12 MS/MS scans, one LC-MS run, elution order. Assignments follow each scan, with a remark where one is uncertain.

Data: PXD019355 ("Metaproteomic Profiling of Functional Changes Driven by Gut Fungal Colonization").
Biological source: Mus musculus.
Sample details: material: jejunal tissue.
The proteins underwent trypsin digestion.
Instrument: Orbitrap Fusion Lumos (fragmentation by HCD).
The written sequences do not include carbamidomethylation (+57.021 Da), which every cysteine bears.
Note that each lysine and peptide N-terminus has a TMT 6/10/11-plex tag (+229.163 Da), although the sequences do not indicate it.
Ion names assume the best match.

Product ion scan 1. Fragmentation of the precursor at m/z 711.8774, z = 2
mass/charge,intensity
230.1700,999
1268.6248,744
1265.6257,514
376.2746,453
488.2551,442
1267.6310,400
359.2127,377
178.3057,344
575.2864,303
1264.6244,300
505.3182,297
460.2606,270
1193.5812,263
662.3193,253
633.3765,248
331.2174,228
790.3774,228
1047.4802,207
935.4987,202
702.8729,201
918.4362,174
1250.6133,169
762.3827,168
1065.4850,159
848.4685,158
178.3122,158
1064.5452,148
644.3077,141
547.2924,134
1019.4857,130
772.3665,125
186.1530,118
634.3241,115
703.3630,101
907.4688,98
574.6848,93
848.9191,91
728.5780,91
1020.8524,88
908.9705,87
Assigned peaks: 376.2746 y1 +K, 848.4685 y6, 935.4987 y7 +S, 1064.5452 y8 +E, 359.2127 b1 +E, 488.2551 b2 +E, 575.2864 b3 +S, 662.3193 b4 +S, 1047.4802 b8, 644.3077 b4-H2O, 331.2174 a1, 460.2606 a2, 547.2924 a3, 634.3241 a4, 1019.4857 a8, 702.8729 precursor-H2O++, 703.3630 precursor-NH3++, 230.1700 tag ion
Peptide: EESSENAAK
Certainty: medium
Lower-ranked matches: -

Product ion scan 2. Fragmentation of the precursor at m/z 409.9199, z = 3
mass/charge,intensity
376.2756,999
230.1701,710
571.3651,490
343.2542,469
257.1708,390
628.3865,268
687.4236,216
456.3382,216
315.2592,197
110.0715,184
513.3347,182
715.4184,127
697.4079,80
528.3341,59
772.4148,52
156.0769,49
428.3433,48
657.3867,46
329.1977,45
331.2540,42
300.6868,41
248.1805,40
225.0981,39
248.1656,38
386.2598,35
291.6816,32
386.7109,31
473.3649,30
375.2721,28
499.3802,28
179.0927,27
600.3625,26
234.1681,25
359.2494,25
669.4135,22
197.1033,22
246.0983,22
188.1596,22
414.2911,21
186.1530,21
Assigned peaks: -
Peptide: no confident match

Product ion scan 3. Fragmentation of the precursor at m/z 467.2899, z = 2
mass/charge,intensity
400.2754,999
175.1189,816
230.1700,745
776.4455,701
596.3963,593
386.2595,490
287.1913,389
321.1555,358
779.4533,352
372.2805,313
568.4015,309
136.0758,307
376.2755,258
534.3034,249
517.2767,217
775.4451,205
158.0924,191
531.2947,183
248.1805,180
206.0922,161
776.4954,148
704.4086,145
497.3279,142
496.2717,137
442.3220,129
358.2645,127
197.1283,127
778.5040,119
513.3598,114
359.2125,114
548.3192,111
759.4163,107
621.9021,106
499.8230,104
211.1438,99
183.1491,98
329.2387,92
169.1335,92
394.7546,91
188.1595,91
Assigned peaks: -
Peptide: unassigned

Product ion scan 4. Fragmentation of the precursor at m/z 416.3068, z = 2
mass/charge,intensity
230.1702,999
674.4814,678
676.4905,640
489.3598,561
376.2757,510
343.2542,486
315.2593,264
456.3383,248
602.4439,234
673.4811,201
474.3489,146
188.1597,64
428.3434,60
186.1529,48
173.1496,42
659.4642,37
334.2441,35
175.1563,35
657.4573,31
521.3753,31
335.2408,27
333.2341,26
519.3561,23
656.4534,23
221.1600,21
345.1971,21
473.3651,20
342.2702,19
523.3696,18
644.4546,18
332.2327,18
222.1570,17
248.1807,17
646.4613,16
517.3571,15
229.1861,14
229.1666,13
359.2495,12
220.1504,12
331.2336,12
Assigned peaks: -
Peptide: no reliable match

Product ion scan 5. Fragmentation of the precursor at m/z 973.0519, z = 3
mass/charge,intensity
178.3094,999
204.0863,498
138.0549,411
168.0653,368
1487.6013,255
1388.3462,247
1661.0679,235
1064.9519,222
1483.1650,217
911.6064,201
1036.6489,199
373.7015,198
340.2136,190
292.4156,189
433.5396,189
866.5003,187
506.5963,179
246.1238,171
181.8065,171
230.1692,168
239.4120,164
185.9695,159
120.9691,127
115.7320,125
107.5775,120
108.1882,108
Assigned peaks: -
Peptide: unassigned

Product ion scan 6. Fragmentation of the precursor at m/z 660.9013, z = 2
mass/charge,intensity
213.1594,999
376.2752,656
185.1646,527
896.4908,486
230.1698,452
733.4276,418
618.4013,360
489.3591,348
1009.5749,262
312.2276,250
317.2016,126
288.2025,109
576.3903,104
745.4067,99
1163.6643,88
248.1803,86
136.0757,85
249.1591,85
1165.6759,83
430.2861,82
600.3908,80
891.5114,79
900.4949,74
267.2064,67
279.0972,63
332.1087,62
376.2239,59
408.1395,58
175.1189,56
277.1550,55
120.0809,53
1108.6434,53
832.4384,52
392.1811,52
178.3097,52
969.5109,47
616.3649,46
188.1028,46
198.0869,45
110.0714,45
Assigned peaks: -
Peptide: unknown

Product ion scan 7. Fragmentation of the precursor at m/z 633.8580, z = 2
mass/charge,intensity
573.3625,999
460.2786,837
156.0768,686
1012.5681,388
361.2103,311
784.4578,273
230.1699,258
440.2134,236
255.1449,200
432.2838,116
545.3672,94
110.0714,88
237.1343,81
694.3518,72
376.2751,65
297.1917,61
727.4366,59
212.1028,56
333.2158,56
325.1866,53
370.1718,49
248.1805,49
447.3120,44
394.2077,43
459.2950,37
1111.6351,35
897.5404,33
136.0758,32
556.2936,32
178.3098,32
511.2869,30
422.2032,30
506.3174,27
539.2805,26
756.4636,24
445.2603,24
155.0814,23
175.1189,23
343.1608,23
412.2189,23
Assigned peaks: -
Peptide: no confident match

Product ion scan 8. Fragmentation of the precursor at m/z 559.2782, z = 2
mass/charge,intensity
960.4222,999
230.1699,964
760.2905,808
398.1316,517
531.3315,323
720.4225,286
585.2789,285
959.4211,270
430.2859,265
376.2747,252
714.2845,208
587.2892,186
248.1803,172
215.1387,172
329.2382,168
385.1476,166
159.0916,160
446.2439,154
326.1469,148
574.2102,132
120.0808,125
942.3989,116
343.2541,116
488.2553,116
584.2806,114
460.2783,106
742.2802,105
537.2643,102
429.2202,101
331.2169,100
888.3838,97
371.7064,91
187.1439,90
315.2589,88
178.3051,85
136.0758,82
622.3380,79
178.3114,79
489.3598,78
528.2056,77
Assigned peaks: -
Peptide: unassigned

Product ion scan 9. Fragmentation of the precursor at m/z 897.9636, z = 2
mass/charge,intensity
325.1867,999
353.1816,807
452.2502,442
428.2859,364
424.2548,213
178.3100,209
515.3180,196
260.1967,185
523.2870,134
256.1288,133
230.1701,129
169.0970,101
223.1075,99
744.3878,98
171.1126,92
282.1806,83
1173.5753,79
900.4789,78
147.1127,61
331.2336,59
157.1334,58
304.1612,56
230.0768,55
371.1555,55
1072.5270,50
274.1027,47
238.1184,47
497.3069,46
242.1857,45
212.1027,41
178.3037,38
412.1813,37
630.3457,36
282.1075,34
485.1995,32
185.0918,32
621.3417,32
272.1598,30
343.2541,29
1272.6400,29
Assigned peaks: -
Peptide: no peptide assigned

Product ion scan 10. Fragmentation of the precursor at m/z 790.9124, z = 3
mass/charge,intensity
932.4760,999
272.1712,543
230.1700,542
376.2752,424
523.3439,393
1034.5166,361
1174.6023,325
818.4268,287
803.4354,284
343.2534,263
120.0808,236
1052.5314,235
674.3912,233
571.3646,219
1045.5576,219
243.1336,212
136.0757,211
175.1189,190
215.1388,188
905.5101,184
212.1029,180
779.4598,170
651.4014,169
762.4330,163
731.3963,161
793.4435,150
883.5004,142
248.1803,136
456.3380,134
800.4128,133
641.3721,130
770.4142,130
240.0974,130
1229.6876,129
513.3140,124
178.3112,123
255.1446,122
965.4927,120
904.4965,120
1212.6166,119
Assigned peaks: -
Peptide: unknown

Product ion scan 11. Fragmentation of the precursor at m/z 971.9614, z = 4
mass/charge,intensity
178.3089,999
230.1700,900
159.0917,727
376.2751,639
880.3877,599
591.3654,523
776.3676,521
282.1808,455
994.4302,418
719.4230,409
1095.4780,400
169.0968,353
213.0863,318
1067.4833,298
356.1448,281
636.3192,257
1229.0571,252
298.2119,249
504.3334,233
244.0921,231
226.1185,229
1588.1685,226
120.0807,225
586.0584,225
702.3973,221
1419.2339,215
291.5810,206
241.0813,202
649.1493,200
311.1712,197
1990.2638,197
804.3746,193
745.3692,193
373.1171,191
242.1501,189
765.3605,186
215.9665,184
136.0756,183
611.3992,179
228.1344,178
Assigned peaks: 376.2751 y1 +K, 504.3334 y2 +Q, 591.3654 y3 +S, 719.4230 y4 +Q, 636.3192 b4, 765.3605 b5 +E, 880.3877 b6 +D, 994.4302 b7 +N, 1095.4780 b8 +T, 702.3973 y4-NH3, 1067.4833 a8, 298.2119 internal LIA, 356.1448 internal EPE, 373.1171 internal DCP, 120.0807 Imm-F, 159.0917 Imm-W, 230.1700 tag ion
Peptide: GFSDEDNTWEPEENLDCPDLIAEFLQSQK
Certainty: fairly high
Lower-ranked matches: -
PTMs: only the fixed ones | Species: Mus musculus

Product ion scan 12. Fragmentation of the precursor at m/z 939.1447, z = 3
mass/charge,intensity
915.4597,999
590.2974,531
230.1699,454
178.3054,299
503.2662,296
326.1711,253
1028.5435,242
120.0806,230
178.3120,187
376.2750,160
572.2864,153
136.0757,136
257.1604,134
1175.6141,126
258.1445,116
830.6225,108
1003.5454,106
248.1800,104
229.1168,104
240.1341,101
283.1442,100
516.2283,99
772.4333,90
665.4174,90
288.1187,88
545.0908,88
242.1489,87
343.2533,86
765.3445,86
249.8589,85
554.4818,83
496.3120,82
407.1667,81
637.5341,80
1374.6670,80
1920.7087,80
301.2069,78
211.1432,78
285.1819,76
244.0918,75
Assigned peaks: -
Peptide: unknown